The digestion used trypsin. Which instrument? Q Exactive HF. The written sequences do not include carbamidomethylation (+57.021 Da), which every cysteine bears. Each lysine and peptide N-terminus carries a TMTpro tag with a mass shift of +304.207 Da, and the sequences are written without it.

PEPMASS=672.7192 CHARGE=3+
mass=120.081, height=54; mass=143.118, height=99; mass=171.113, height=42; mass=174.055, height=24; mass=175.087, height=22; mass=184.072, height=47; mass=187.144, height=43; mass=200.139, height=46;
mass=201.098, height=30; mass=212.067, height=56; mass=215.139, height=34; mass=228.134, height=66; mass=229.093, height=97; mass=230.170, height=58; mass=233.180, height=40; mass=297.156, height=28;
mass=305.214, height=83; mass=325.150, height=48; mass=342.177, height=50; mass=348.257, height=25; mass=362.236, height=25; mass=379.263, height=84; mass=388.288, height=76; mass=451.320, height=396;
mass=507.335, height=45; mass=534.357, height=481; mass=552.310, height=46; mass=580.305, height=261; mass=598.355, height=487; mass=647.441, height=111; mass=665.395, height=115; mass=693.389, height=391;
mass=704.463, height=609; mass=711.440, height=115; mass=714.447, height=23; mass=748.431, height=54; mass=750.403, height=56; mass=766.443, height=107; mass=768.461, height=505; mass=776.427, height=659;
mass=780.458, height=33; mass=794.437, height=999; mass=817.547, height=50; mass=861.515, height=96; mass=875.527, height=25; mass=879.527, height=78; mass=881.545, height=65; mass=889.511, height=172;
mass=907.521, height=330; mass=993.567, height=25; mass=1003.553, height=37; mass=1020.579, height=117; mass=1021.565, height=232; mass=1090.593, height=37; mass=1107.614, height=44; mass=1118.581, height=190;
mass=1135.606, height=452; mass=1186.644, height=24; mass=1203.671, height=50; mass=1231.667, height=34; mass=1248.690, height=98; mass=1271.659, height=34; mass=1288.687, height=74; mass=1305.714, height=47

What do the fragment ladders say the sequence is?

Neutral precursor mass: 2015.136 Da, from m/z 672.7192 at charge 3+.

y ladder, starting at 19.018 for water plus a proton, read from the C-terminus:
y1 451.320: +432.302 = K(+304.21)
y2 598.355: +147.035 = M(+15.99)
y3 711.440: +113.085 = L/I
y4 768.461: +57.021 = G
y5 881.545: +113.084 = L/I
From the last y ion to the intact peptide (MH+): 1134.60 = an unread stretch

b ladder as read from the N-terminus, with a proton (1.007) as the base:
b1 362.236: +361.229 = G with the terminal +304.21
b ion 580.305: +218.069 = a gap, perhaps A + M(+15.99), or M + S
b ion 693.389: +113.084 = L/I
b ion 794.437: +101.048 = T
b ion 907.521: +113.084 = L/I
b ion 1021.565: +114.044 = N
b ion 1135.606: +114.041 = N
b ion 1248.690: +113.084 = L/I
b ion 1305.714: +57.024 = G
End of the b ladder to MH+ - H2O: 692.42 = an unread stretch

Combined: G[218.069]LTLNNLGLM(ox)K. These steps give only the mass of each gap. Each L may be isoleucine.

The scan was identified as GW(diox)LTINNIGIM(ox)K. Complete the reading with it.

The gap of 218.069 is W(diox), calculated 218.069.
Total: 2015.137 Da calculated, 2015.136 Da from the precursor.

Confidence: 90%
Peak labels:
143.118	internal-IG-CO
171.113	internal-IG
187.144	internal-LT-CO
200.139	internal-IN-CO
201.098	internal-NN-CO
215.139	internal-LT
228.134	internal-IN
229.093	internal-NN
305.214	intact tag
342.177	internal-INN
362.236	b1
451.320	y1
534.357	y2-CH4SO
552.310	a2
580.305	b2
598.355	y2
647.441	y3-CH4SO
665.395	a3
693.389	b3
704.463	y4-CH4SO
711.440	y3
766.443	a4
768.461	y4
776.427	b4-H2O
794.437	b4
817.547	y5-CH4SO
879.527	a5
881.545	y5
889.511	b5-H2O
907.521	b5
993.567	a6
1003.553	b6-H2O
1021.565	b6
1107.614	a7
1118.581	b7-NH3
1135.606	b7
1231.667	b8-NH3
1248.690	b8
1288.687	b9-NH3
1305.714	b9